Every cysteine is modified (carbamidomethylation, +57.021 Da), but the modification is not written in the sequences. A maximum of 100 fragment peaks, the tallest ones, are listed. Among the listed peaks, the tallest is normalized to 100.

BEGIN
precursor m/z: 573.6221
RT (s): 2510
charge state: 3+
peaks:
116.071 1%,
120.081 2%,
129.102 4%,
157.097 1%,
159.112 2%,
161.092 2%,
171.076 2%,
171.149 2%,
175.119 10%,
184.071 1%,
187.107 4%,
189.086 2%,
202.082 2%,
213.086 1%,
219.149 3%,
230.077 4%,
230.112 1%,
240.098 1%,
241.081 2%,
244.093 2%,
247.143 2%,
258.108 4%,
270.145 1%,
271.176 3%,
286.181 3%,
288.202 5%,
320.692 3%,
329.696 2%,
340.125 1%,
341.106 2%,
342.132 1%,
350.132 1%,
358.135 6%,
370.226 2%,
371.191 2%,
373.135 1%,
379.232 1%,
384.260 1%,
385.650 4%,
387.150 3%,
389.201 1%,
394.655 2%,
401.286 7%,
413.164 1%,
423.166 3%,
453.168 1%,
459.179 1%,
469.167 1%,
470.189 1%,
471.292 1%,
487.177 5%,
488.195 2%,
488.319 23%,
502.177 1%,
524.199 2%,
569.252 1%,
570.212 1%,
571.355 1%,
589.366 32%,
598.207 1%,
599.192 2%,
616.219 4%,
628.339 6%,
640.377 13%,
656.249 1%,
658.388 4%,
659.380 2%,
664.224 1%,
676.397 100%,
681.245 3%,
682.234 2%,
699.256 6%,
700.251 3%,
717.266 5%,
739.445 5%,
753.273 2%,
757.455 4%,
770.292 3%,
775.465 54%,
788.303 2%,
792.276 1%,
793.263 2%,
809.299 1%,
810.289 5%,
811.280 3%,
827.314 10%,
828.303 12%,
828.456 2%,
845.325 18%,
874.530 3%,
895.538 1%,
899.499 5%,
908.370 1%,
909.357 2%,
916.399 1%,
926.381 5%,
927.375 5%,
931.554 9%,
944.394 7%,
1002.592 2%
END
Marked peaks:
ion	m/z
y1 +R	175.119
y2 +I	288.202
y3 +L	401.286
y4 +S	488.319
y5 +T	589.366
y6 +S	676.397
y7 +V	775.465
y8 +V	874.530
y9 +G	931.554
y10 +A	1002.592
b2 +ND	230.077
b3 +Q	358.135
b4 +E	487.177
b5 +E	616.219
b6 +T	717.266
b7 +A	788.303
b8 +G	845.325
b9 +V	944.394
y2-NH3	271.176
y3-NH3	384.260
y4-NH3	471.292
y5-H2O	571.355
y5-H2O++	286.181
y6-H2O	658.388
y6-H2O++	329.696
y7-H2O	757.455
y7-H2O++	379.232
b3-H2O	340.125
b3-NH3	341.106
b4-H2O	469.167
b5-H2O	598.207
b5-NH3	599.192
b6-H2O	699.256
b7-H2O	770.292
b8-H2O	827.314
b8-NH3	828.303
b9-H2O	926.381
b9-NH3	927.375
a2	202.082
a4	459.179
a9	916.399
int(GV-CO)	129.102
int(GV)	157.097
int(VS-CO)	159.112
int(ST-CO)	161.092
int(ST-H2O)	171.076
int(VS)	187.107
int(ST)	189.086
int(TAG)	230.112
int(QE-H2O)	240.098
int(DQ)	244.093
int(QE)	258.108
int(DQE)	373.135
int(QEE)	387.150
int(STSL)	389.201
int(QEET)	488.195
int(DQEE)	502.177
Match: NDQEETAGVVSTSLIR (near certain, 99%)
Chemical formula: C70H119N21O29
Precursor mass error: -2.2 ppm
Backbone bonds with an ion: 14 of 15
Source protein: HLA class II histocompatibility antigen, DQ beta 2 chain (HLA-DQB2, P05538)
Location: 165-180
Neutral mass: 1717.844 Da
Stretches of unproven order: N1-D2

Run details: Sampled organism(s): Homo sapiens. The proteins underwent trypsin digestion. Which fragmentation method? HCD.